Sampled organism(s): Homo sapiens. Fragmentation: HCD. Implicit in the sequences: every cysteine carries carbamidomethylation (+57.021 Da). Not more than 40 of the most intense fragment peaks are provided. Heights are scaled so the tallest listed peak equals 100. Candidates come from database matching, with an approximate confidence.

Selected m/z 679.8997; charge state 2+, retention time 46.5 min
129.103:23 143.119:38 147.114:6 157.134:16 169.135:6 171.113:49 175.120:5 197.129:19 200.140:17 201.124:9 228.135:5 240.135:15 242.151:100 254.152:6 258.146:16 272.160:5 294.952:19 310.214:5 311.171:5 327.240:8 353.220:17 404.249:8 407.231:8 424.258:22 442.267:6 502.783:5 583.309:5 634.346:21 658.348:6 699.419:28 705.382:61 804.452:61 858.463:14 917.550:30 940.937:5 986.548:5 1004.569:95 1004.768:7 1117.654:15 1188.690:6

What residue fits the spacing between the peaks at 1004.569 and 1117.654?
Observed 113.085, residue mass 113.084, matched to leucine or isoleucine (L/I).

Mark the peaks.
129.10: y1-H2O; 143.12: a2; 147.11: y1; 171.11: b2; 201.12: IS internal; 242.15: b3; 254.15: AIS-H2O internal; 258.15: y2-H2O; 272.16: AIS internal; 404.25: y3; 424.26: b5-H2O; 442.27: b5; 502.78: y9++; 634.35: y5; 705.38: y6; 804.45: y7; 986.55: y9-H2O; 1004.57: y9; 1117.65: y10; 1188.69: y11

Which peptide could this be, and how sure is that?
GLAISLVATEKEK
Probability correct: 0.99

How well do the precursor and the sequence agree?
Compared with the calculated m/z (679.8981), the error amounts to +2.3 ppm.

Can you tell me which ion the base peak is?
Ion: b3. m/z: 242.151. Corresponds to the first 3 residues (GLA), charge 1+.

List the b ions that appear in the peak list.
b2, b3 and b5.